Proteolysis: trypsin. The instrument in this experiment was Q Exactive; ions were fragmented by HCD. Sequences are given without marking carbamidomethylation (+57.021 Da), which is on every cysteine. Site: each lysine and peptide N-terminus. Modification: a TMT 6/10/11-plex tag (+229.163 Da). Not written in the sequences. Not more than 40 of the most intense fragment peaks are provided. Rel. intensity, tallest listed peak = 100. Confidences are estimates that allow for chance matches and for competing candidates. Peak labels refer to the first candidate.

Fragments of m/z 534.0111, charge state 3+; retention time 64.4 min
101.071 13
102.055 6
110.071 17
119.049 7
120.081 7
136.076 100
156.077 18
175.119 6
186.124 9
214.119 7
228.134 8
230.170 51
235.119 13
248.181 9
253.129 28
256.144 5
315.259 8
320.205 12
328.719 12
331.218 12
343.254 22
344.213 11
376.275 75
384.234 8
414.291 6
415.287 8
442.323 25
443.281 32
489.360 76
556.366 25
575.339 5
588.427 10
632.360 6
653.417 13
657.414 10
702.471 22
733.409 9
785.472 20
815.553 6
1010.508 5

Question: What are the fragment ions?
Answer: 489.360 [y2] | 376.275 [y1] | 230.170 [tag ion] | 556.366 [b3] | 442.323 [b2] | 702.471 [y4] | 343.254 [b1] | 785.472 [b5] | 101.071 [imm(Q)] | 588.427 [y3] | 657.414 [b4] | 186.124 [internal VN-CO] | 315.259 [a1] | 228.134 [internal LN] | 214.119 [internal VN] | 815.553 [y5]

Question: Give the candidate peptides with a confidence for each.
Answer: LVNTQLNVLK (prob. 99%)
Likely co-fragmented peptide: TPFGTYGGVLK, charge 3, m/z 533.32; its peaks: 575.339 [b3] | 632.360 [b4] | 733.409 [b5] | 1010.508 [b8]